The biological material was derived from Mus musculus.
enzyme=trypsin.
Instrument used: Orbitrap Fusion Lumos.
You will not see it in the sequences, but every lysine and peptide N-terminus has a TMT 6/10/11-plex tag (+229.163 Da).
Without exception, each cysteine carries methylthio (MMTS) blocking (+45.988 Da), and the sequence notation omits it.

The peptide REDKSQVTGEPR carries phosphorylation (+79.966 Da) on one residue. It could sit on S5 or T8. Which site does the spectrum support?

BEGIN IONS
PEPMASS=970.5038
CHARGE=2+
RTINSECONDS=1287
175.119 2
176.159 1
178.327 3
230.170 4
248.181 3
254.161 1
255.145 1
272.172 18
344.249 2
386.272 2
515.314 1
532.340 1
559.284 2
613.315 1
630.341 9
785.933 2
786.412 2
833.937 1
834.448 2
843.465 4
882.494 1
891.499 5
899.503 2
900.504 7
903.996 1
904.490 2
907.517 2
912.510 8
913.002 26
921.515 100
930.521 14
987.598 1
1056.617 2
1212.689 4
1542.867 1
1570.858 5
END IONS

On the basis of y5 at 559.284 and y7 at 786.412, the site that fits is S5, not T8. The position is S5, as in REDKS(ph)QVTGEPR.

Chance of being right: 99%
Assigned peaks:
y1: 175.119
intact tag: 230.170
y2-H2O: 254.161
y2-NH3: 255.145
y2: 272.172
b1: 386.272
b2: 515.314
y5: 559.284
b3-NH3: 613.315
b3: 630.341
b10-H3PO4²⁺: 785.933
y7: 786.412
parent-H3PO4²⁺: 921.515
b4: 987.598
b5-H3PO4: 1056.617
y9-H3PO4: 1212.689
b10-H3PO4: 1570.858